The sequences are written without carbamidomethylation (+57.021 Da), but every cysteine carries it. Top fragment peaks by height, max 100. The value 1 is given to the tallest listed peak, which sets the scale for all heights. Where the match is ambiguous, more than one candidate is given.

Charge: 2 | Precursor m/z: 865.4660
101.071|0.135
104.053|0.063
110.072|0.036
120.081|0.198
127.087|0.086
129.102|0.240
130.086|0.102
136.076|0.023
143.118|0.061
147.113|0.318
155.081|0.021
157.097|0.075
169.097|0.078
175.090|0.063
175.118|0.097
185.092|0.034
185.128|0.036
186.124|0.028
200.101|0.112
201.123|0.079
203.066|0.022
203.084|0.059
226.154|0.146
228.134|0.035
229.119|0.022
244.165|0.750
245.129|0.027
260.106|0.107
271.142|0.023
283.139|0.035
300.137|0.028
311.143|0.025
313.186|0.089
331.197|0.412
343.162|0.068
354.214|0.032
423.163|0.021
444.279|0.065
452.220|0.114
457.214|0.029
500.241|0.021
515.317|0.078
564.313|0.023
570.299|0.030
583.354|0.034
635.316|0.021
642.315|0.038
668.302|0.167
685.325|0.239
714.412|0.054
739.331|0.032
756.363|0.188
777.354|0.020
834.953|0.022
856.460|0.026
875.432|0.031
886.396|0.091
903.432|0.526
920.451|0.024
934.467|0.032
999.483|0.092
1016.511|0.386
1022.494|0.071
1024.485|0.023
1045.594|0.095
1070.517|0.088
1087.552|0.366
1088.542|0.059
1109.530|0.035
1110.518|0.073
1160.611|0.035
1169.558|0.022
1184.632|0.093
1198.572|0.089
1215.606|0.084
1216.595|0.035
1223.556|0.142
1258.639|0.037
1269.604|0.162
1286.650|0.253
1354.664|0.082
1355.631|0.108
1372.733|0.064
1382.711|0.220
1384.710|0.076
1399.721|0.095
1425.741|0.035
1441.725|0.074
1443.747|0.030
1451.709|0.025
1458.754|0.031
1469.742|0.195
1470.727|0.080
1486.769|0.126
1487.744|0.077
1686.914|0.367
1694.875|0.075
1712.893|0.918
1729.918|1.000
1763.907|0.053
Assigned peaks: immonium Q = 101.07, immonium F = 120.08, y1-18 = 129.10, y1-17 = 130.09, y1 = 147.11, int(SP-28) = 157.10, int(SP) = 185.09, int(LA) = 185.13, int(AQ) = 200.10, int(LS) = 201.12, y2-18 = 226.15, int(LD) = 229.12, y2 = 244.17, int(AQA) = 271.14, b2-17 = 311.14, y3-18 = 313.19, y3 = 331.20, y4 = 444.28, b7(2+) = 452.22, b3 = 457.21, b8-17(2+) = 500.24, y5 = 515.32, b4 = 570.30, b11-17(2+) = 635.32, b5-17 = 668.30, b5 = 685.33, y7 = 714.41, b6-17 = 739.33, b6 = 756.36, parent-18(2+) = 856.46, a7 = 875.43, b7-17 = 886.40, b7 = 903.43, b8-17 = 999.48, b8 = 1016.51, y10 = 1045.59, b9-17 = 1070.52, b9 = 1087.55, b10-17 = 1198.57, b10 = 1215.61, b11-17 = 1269.60, b11 = 1286.65, b12-17 = 1382.71, b12 = 1399.72, b13-17 = 1469.74, b13 = 1486.77, parent = 1729.92
Peptide call: (+43.01)-RQELDAFLAQALSPK
Probability: 0.50
Precursor neutral mass: 1728.917 Da

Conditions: Organism(s): Homo sapiens. Conditions of this sample: strain: MCF7; material: whole cell lysate; extract: affinity pull-down on immobilised UNC0965 (biotinylated UNC0638). Digestion of the proteins employed trypsin. Tandem mass spectra were obtained on Q Exactive. The peak lists were processed by MaxQuant, which moves fragments of known charge to their 1+ m/z.